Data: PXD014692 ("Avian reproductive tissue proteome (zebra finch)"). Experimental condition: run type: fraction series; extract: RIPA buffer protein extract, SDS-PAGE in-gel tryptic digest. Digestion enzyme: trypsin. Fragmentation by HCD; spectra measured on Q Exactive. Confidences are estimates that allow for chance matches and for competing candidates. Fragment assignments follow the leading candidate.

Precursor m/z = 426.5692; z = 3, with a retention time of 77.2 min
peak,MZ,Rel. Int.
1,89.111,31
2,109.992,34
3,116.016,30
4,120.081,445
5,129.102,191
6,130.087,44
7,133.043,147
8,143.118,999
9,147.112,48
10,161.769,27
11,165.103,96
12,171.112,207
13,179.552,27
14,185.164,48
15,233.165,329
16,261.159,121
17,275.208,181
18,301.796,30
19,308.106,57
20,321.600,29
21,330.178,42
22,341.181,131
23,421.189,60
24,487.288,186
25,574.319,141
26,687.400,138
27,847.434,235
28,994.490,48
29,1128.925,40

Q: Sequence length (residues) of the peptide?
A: A total of 11 residues.

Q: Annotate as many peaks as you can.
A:
m/z 143.118: a2
m/z 120.081: Imm-F
m/z 233.165: internal IF-CO
m/z 847.434: y7
m/z 171.112: b2
m/z 129.102: y1-H2O
m/z 487.288: y4
m/z 275.208: y2
m/z 133.043: Imm-C(cam)
m/z 574.319: y5
m/z 687.400: y6
m/z 341.181: internal PDK
m/z 261.159: internal IF
m/z 421.189: internal IFC(cam)
m/z 308.106: internal FC(cam)
m/z 147.112: y1
m/z 994.490: y8
m/z 130.087: y1-NH3

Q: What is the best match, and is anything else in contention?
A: AVIFC(cam)LSPDKK, firm

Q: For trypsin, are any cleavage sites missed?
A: It contains 1, located after K10.

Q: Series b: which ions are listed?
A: b2.